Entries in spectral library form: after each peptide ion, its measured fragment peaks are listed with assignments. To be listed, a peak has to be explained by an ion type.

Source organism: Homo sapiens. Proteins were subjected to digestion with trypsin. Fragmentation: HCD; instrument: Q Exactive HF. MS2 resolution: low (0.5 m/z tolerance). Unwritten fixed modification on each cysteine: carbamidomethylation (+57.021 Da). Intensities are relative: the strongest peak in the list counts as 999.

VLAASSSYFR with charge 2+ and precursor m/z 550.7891
- 136.12: 159 [imm Y]
- 175.09: 382 [y1]
- 185.15: 677 [a2]
- 213.14: 419 [b2]
- 284.17: 159 [b3]
- 541.99: 129 [prec-H2O++]
- 659.39: 109 [y5]
- 746.32: 259 [y6]
- 817.41: 364 [y7]
- 888.40: 999 [y8]
- 889.36: 114 [y8 isotope]
Probability correct: 99%

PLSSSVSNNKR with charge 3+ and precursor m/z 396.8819
- 157.08: 197 [y1-H2O]
- 175.12: 410 [y1]
- 183.16: 607 [a2]
- 211.26: 202 [b2]
- 298.16: 144 [b3]
- 303.20: 110 [y2]
- 327.01: 381 [y9+++]
- 417.33: 151 [y3]
- 531.29: 242 [y4]
- 601.32: 224 [y5-NH3]
- 618.36: 999 [y5]
- 619.33: 286 [y5 isotope]
- 717.42: 265 [y6]
- 804.47: 232 [y7]
- 805.41: 117 [y7 isotope]
- 891.46: 164 [y8]
- 892.54: 101 [y8 isotope]
- 978.42: 97 [y9]
Probability correct: 99%

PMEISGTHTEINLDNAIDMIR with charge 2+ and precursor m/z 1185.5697
- 175.15: 441 [y1]
- 201.16: 555 [a2]
- 229.14: 482 [b2]
- 358.14: 999 [b3]
- 402.22: 160 [y3-NH3]
- 419.20: 871 [y3]
- 443.32: 255 [a4]
- 471.27: 156 [b4]
- 534.34: 181 [y4]
- 718.34: 159 [y6]
- 825.45: 185 [a8]
- 832.46: 974 [y7]
- 947.43: 216 [y8]
- 954.42: 167 [b9]
- 1060.60: 170 [y9]
- 1083.40: 234 [b10]
- 1157.60: 179 [y10-NH3]
- 1174.59: 581 [y10]
- 1287.63: 383 [y11]
- 1416.67: 366 [y12]
- 1517.73: 247 [y13]
Probability correct: 99%

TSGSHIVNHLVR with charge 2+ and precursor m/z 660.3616
- 175.07: 233 [y1]
- 274.17: 90 [y2]
- 387.19: 129 [y3]
- 442.23: 207 [a5]
- 452.16: 173 [b5-H2O]
- 470.14: 228 [b5]
- 494.44: 241 [y8++]
- 524.22: 158 [y4]
- 537.98: 89 [y9++]
- 566.34: 127 [y10++]
- 583.27: 158 [b6]
- 609.83: 94 [y11++]
- 638.30: 408 [y5]
- 651.55: 134 [prec-H2O++]
- 737.42: 999 [y6]
- 738.40: 277 [y6 isotope]
- 850.50: 779 [y7]
- 851.47: 194 [y7 isotope]
- 987.60: 169 [y8]
- 1131.70: 106 [y10]
Probability correct: 99%